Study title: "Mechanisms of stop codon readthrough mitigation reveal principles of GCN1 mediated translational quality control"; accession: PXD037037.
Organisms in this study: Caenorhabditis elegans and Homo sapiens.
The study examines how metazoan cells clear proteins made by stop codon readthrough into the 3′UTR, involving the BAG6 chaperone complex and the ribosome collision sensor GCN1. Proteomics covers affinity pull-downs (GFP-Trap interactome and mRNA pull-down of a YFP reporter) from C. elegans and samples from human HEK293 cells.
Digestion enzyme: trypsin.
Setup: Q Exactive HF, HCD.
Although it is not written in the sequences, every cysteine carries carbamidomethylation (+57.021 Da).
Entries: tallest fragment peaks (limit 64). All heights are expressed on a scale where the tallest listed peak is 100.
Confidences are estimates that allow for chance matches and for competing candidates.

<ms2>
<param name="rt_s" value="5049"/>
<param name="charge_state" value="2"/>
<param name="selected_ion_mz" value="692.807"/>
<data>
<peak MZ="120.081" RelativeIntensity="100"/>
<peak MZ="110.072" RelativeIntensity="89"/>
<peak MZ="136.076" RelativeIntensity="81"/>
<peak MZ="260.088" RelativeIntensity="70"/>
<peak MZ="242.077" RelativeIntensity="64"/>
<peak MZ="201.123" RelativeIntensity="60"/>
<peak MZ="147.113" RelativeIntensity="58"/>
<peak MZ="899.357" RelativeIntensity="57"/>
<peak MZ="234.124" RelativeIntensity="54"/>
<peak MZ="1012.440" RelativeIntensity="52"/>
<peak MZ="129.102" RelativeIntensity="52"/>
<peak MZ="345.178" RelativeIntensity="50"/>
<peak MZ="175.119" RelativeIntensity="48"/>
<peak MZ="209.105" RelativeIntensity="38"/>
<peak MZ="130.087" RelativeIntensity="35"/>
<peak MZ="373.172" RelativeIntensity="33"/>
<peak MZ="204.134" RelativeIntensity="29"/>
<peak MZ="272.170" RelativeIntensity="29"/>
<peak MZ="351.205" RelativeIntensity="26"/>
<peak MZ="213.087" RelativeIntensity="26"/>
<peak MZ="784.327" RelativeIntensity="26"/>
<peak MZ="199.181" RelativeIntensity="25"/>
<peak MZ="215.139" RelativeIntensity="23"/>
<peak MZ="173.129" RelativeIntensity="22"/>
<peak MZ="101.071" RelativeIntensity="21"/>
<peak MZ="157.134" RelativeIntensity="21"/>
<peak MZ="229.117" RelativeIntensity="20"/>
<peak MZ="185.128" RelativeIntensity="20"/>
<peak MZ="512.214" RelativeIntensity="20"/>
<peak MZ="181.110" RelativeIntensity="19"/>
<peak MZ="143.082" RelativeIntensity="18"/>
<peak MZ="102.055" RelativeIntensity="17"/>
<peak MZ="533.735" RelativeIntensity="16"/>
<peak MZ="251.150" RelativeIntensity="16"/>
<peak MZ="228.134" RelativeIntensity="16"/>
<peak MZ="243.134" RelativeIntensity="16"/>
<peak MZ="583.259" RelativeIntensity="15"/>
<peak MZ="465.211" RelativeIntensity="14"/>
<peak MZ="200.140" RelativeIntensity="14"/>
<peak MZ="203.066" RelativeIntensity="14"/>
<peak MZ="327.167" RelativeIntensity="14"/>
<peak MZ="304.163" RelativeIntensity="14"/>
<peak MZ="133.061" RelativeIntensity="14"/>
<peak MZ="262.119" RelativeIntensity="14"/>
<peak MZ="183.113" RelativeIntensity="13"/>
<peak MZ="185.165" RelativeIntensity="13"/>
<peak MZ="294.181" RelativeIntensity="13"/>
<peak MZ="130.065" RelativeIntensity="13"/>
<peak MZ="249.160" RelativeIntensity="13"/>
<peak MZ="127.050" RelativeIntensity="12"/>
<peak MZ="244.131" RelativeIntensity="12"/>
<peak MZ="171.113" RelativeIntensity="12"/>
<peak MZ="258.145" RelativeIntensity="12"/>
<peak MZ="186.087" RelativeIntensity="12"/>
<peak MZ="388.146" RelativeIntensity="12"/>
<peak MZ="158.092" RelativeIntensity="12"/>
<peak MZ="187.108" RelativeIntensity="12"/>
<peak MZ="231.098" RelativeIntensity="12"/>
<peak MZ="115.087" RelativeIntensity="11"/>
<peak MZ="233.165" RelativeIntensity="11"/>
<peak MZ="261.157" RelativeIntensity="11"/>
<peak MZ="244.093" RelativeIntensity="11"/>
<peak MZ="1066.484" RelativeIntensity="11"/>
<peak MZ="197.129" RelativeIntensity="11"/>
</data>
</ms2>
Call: GSDIIDSN[+0.9840]ACFGK - 0.60
Observed mass: 1383.599 Da
Identified fragments: 147.113 = y1, 204.134 = y2, 351.205 = y3, 784.327 = y7, 899.357 = y8, 1012.440 = y9, 260.088 = b3, 373.172 = b4, 129.102 = y1-H2O, 130.087 = y1-NH3, 187.108 = y2-NH3, 127.050 = b2-H2O, 242.077 = b3-H2O, 345.178 = a4, 120.081 = Imm-F